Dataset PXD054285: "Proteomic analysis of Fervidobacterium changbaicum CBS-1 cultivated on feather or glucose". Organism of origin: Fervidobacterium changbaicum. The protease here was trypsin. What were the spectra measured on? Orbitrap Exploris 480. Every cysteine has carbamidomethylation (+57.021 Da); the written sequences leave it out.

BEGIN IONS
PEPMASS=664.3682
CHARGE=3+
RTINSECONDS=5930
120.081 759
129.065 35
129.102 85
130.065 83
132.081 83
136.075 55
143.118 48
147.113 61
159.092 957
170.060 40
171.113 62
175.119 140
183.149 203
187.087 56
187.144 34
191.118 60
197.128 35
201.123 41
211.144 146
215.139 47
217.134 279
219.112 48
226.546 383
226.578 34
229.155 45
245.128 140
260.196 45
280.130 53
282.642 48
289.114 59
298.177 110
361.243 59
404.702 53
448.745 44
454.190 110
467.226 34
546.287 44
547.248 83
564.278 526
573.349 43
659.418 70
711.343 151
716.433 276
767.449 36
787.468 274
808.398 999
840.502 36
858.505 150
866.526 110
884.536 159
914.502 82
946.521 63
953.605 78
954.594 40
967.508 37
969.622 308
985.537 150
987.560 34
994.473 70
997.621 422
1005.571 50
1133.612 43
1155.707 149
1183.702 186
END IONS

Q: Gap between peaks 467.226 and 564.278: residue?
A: The residue mass of proline (P) is 97.053, which matches the gap of 97.052.

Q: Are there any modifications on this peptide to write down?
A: Negative.

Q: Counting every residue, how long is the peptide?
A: It contains 16 residues.

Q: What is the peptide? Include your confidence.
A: VGLFRPITLWPFPYER
ID confidence: 0.99

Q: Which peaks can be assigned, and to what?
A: 808.398 = y6, 159.092 = W immonium, 120.081 = F immonium, 564.278 = y4, 997.621 = b9, 969.622 = a9, 217.134 = int. PF-CO, 183.149 = int. PI-CO, 1183.702 = b10, 884.536 = b8, 711.343 = y5, 1155.707 = a10, 211.144 = int. PI, 175.119 = y1, 245.128 = int. PF, 866.526 = b8-H2O, 129.102 = a2, 547.248 = y4-NH3, 994.473 = y7, 946.521 = y15++, 171.113 = int. GL, 136.075 = Y immonium, 404.702 = y6++, 282.642 = y4++, 143.118 = int. GL-CO, 215.139 = int. IT, 573.349 = b5, 197.128 = int. IT-H2O, 467.226 = y3, 187.144 = int. IT-CO

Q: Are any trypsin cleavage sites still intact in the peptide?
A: No, none.

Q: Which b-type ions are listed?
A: b5, b8, b9 and b10.

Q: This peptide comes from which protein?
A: 3-methyl-2-oxobutanoate dehydrogenase subunit VorB (CBS1_01015, A0ABX5QPV0), residues 277 to 292.